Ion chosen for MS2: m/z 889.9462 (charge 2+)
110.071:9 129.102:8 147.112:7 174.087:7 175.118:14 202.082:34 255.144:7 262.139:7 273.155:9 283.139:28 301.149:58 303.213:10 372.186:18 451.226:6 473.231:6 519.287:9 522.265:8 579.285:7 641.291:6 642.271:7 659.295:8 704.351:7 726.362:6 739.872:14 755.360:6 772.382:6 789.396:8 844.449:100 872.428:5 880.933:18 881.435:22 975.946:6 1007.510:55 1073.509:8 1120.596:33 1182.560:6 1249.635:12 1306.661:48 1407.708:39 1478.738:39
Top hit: NSVATGELYPVESEKR (confidence 0.99)
PTMs: none
Calculated monoisotopic mass: 1777.8846 Da
Error: -3.8 ppm
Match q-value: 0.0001
Source protein: 3-isopropylmalate dehydratase (AXG93_773s1140, A0A176WCB1)
Residues: 191-206
Protein's organism: Marchantia polymorpha
Neutral mass: 1777.878 Da
Fragment annotation: 175.118 is y1, 303.213 is y2, 519.287 is y4, 844.449 is y7, 1007.510 is y8, 1120.596 is y9, 1249.635 is y10, 1306.661 is y11, 1407.708 is y12, 704.351 is y12++, 1478.738 is y13, 739.872 is y13++, 202.082 is b2, 301.149 is b3, 372.186 is b4, 473.231 is b5, 659.295 is b7, 772.382 is b8, 283.139 is b3-H2O, 641.291 is b7-H2O, 642.271 is b7-NH3, 755.360 is b8-NH3, 174.087 is a2, 273.155 is a3, 880.933 is p-H2O++, 881.435 is p-NH3++

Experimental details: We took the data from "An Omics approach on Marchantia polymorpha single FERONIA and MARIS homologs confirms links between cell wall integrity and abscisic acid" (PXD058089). The sample originates from Marchantia polymorpha. Sample details: run type: fraction series; material: thallus with rhizoids; pooled conditions: Tak-1, Tak-2, Mpfer-1, Mpmri-1; extract: strong cation exchange fractionation; fraction: SCX fraction 7. For digestion, trypsin was used. Data were collected with HCD fragmentation on Q Exactive Plus.